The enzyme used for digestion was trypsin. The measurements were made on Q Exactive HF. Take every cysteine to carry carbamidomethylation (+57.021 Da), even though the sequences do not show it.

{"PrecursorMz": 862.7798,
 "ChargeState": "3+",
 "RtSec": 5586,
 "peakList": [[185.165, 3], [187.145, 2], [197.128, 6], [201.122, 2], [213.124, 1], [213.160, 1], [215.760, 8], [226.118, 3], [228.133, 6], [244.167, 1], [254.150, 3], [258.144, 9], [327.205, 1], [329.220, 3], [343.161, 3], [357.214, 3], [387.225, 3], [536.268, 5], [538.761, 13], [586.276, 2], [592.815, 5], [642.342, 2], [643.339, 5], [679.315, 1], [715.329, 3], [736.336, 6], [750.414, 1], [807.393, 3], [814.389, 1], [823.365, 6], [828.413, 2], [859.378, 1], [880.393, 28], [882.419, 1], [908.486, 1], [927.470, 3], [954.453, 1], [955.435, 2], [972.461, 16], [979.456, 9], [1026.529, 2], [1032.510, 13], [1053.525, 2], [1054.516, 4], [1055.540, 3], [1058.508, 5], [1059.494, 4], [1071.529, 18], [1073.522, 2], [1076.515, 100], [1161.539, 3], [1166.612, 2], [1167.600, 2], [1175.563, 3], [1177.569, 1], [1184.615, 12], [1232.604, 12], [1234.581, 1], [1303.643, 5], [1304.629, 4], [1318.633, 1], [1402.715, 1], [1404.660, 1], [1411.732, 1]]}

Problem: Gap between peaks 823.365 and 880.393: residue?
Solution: The gap equals 57.028 and corresponds to glycine (G), which has a residue mass of 57.021.

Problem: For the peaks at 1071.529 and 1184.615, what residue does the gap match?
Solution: Difference 113.086, in line with leucine or isoleucine (L/I) (residue mass 113.084).

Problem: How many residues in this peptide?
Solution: Its length is 27 residues.

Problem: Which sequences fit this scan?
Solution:
1. SGLVESGDNIVIVAGVPVGSGGTNTMR (confidence 0.99)

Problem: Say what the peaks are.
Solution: 1076.52 -> y(11) | 880.39 -> y(9) | 1071.53 -> b(11) | 972.46 -> b(10) | 538.76 -> y(11)^2 | 1232.60 -> y(13) | 1184.62 -> b(12) | 979.46 -> y(10) | 258.14 -> b(3) | 736.34 -> y(7) | 823.37 -> y(8) | 197.13 -> int. VP | 228.13 -> int. NI | 1303.64 -> y(14) | 1058.51 -> y(11)-H2O | 1059.49 -> y(11)-NH3 | 1054.52 -> b(11)-NH3 | 357.21 -> b(4) | 185.17 -> int. LV-CO | 254.15 -> int. GVP | 343.16 -> int. DNI | 329.22 -> a(4) | 1167.60 -> b(12)-NH3 | 1053.53 -> b(11)-H2O | 955.44 -> b(10)-NH3 | 1166.61 -> b(12)-H2O | 954.45 -> b(10)-H2O | 1402.72 -> y(15) | 213.16 -> int. LV | 327.21 -> int. NIV | 859.38 -> b(9) | 679.32 -> y(6) | 1411.73 -> b(15)

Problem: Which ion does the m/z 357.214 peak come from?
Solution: For m/z 357.214, the assignment is b(4): the first 4 residues (SGLV), charge 1+.

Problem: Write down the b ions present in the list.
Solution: b3, b4, b9, b10, b11, b12 and b15.